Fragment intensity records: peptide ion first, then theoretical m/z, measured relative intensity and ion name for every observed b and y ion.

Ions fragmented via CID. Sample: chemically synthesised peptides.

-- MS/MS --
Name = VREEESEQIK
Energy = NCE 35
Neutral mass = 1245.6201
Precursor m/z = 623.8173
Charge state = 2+
#m/z,norm. int.,assignment
256.177,6,b2
260.197,12,y2
365.672,3,b6(2+)
367.190,2,y6(2+)
385.219,4,b3
388.255,16,y3
430.193,15,b7(2+)
431.711,3,y7(2+)
494.223,23,b8(2+)
496.233,9,y8(2+)
514.262,19,b4
517.298,7,y4
550.765,9,b9(2+)
574.283,3,y9(2+)
604.330,70,y5
643.305,29,b5
730.337,13,b6
733.373,18,y6
859.379,50,b7
862.415,7,y7
987.438,100,b8
991.458,16,y8
1100.522,90,b9

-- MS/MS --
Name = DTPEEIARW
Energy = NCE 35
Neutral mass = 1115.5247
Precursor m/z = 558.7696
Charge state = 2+
#m/z,norm. int.,assignment
205.097,9,y1
217.082,2,b2
361.198,7,y2
432.235,6,y3
443.177,1,b4
450.732,100,y7(2+)
456.725,7,b8(2+)
545.319,3,y4
572.220,1,b5
674.362,3,y5
685.304,3,b6
756.341,2,b7
900.457,7,y7
912.442,21,b8

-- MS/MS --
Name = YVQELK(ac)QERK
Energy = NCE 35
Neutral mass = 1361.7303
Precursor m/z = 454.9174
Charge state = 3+
#m/z,norm. int.,assignment
263.139,11,b2
391.198,2,b3
422.256,2,y6(2+)
486.777,6,y7(2+)
550.807,100,y8(2+)
600.341,10,y9(2+)